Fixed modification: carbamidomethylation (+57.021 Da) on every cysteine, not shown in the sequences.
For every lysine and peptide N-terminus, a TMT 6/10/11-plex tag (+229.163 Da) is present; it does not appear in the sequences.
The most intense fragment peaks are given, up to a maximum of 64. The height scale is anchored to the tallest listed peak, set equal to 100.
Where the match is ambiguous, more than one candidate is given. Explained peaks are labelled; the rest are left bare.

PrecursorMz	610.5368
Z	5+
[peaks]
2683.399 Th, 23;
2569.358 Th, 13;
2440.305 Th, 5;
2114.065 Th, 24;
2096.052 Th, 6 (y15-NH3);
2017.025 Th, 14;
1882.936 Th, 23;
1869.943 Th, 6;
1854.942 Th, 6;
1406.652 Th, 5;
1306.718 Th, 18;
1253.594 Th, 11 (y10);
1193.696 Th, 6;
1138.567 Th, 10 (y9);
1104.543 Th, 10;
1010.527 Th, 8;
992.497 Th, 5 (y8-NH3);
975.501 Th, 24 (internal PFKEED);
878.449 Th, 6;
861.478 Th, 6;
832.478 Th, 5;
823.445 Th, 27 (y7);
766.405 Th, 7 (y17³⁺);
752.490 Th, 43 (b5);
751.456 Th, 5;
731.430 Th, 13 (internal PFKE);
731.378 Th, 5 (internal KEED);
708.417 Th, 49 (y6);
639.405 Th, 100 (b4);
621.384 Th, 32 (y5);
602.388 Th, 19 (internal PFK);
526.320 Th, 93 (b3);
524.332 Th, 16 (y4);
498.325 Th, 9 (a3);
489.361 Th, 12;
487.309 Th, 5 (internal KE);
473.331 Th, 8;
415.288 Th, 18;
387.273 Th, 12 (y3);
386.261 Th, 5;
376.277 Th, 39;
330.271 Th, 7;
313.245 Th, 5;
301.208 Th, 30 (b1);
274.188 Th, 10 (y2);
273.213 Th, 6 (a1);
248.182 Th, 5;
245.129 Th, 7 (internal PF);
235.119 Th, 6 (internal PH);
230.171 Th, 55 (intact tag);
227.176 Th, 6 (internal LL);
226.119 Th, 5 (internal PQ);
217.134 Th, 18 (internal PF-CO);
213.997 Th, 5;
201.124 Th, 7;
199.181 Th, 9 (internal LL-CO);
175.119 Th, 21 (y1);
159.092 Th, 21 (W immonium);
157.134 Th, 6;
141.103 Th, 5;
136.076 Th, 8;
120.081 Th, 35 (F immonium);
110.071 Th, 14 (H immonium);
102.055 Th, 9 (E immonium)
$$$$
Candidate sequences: {"APQLLIAPFKEEDEWDSPHIVR": 0.99}
Theoretical neutral mass: 3047.6486 Da
Matched intensity: 70%
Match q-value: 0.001
Source protein: Prolyl 4-hydroxylase subunit alpha-2 (P4HA2, O15460)
Location: 319-340
Protein's organism: Homo sapiens
Observed mass: 3047.648 Da
Order not shown by the fragments: P2-Q3, I6-E12, E14-W15

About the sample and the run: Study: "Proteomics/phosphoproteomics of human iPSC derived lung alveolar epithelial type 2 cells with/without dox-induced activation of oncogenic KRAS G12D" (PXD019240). The sample was prepared from Homo sapiens. Sample conditions: strain: iPSC line with NKX2-1 GFP and SFTPC tdTomato reporters; material: iPSC-derived alveolar epithelial type 2 cells; genotype: doxycycline-inducible KRAS G12D in AAVS1; extract: whole proteome; tmt mix: doxycycline vs vehicle. Cleaved with trypsin. Acquired on Q Exactive HF-X. Multiply charged fragments may be listed at their singly charged m/z, since the data were charge-deconvoluted.